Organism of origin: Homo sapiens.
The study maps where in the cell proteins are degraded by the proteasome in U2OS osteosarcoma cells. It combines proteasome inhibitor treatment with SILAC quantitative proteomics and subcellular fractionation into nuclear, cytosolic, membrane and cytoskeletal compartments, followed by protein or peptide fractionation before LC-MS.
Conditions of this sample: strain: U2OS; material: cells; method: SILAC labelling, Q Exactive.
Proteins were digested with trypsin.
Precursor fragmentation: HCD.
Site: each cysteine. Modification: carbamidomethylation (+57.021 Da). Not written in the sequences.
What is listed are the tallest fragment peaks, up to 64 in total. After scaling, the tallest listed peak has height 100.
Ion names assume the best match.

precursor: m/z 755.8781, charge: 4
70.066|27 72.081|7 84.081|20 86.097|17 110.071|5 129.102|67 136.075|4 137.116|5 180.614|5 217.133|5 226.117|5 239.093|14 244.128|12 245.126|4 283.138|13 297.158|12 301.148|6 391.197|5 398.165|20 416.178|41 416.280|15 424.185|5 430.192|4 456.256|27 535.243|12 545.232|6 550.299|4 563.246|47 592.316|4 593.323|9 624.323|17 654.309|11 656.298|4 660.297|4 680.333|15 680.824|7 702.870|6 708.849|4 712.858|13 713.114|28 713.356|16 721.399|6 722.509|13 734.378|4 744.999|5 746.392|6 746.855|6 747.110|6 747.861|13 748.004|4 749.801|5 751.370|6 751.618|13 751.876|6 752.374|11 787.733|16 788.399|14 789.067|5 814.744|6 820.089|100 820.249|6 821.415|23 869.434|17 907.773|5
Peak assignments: 70.066 Imm-P | 72.081 Imm-V | 84.081 Imm-K-NH3 | 110.071 Imm-H | 217.133 int FP-CO | 244.128 int DK | 245.126 int FP | 283.138 b3-H2O | 297.158 y5(2+) | 301.148 b3 | 391.197 int KDF | 398.165 b4-H2O | 416.178 b4 | 456.256 y4 | 545.232 b5-H2O | 563.246 b5 | 593.323 y5 | 660.297 b6 | 680.333 y12(2+) | 721.399 y6 | 751.370 prec-H2O(4+) | 751.618 prec-NH3(4+) | 787.733 y22(3+) | 820.089 y23(3+)
Interpretation: GDKDFPPAAAQVAHQKPHASMDKHPSPR (fairly confident, 90%)
Modifications: none; Mass error: -0.1 ppm; Intensity explained: 50%; Organism: Homo sapiens; Order not shown by the fragments: G1-K3, P7-K16, P17-D22, P25-R28